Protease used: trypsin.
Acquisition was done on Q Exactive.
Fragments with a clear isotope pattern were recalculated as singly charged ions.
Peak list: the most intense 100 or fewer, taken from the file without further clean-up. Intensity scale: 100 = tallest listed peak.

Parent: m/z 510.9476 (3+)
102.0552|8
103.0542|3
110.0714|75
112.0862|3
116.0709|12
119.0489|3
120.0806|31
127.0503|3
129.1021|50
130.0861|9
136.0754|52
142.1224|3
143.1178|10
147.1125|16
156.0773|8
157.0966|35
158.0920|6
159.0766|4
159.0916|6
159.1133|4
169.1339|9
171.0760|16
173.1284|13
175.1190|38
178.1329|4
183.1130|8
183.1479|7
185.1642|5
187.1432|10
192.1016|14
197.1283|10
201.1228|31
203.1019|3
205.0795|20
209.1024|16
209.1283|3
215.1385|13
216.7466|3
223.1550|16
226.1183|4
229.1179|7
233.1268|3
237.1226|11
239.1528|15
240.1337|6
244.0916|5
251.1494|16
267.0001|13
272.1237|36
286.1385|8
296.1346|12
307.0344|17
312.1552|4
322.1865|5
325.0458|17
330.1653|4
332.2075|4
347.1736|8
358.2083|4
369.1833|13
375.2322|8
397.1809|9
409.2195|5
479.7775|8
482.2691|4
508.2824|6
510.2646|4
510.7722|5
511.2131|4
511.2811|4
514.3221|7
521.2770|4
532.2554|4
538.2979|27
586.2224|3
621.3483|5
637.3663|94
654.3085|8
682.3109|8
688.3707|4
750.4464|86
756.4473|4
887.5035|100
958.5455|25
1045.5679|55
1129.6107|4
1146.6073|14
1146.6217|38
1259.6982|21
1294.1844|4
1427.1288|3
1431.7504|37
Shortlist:
1) VGDITSAHIVYTVR, probability 99%
Modifications: none
Elemental formula: C68H111N19O21
Calculated monoisotopic mass: 1529.8202 Da
Mass error: +0.5 ppm
Intensity explained: 71%
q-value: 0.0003
Protein: Sorting nexin 1 (DASC09_011660, A0AAV5QGV7)
Precursor neutral mass: 1529.821 Da
Stretches of unproven order: T12-V13
Identified fragments: y1 at 175.1190; y3 at 375.2322; y4 at 538.2979; y5 at 637.3663; y6 at 750.4464; y7 at 887.5035; y8 at 958.5455; y8^2+ at 479.7775; y9 at 1045.5679; y10 at 1146.6217; y11 at 1259.6982; y13 at 1431.7504; b2 at 157.0966; b3 at 272.1237; y1-NH3 at 158.0920; y3-NH3 at 358.2083; y4-NH3 at 521.2770; y10-NH3 at 1129.6107; y11-H2O^2+ at 621.3483; a2 at 129.1021; int. SA at 159.0766; int. TV-CO at 173.1284; int. TV-H2O at 183.1130; int. IT-CO at 187.1432; int. IT-H2O at 197.1283; int. TV at 201.1228; int. AH at 209.1024; int. IT at 215.1385; int. HI-CO at 223.1550; int. DI at 229.1179; int. HI at 251.1494; int. GDI at 286.1385; int. SAH at 296.1346; int. DIT-H2O at 312.1552; int. AHI at 322.1865; int. DIT at 330.1653; int. TSAH at 397.1809; int. SAHI at 409.2195; H immonium at 110.0714; R-NH3 immonium at 112.0862; Y immonium at 136.0754